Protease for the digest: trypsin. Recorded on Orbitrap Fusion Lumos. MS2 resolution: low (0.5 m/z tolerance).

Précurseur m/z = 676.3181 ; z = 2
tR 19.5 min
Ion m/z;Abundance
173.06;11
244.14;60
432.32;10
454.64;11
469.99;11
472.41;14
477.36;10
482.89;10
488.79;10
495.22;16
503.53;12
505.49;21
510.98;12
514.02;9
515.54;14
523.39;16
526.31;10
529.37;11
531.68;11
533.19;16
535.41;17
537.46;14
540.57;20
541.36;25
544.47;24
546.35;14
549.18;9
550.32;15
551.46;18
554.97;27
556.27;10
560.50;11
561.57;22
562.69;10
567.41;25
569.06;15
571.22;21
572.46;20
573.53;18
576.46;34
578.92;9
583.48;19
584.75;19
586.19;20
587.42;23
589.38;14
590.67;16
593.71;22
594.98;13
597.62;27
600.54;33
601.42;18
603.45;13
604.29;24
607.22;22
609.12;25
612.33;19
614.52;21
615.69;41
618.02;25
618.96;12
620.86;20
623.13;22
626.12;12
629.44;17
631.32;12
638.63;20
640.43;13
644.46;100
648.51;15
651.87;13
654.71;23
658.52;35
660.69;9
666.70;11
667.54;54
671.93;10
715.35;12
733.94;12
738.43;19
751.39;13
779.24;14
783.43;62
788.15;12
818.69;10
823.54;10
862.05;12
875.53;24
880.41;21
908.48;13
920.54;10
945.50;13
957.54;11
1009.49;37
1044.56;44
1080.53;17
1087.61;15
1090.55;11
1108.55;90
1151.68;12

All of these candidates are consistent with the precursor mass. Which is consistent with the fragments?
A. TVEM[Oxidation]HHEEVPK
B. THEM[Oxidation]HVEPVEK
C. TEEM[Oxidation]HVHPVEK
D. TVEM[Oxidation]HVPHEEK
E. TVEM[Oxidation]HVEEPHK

Selected: A, TVEM[Oxidation]HHEEVPK.

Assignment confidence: 0.98
Annotation: 1108.55 = b_9; 244.14 = y_2; 667.54 = precursor-H2O^2; 1009.49 = b_8; 576.46 = y_9^2; 875.53 = y_7; 880.41 = b_7; 738.43 = y_6; 472.41 = y_4; 751.39 = b_6; 1151.68 = y_9; 173.06 = a_2; 1090.55 = b_9-H2O; 477.36 = b_4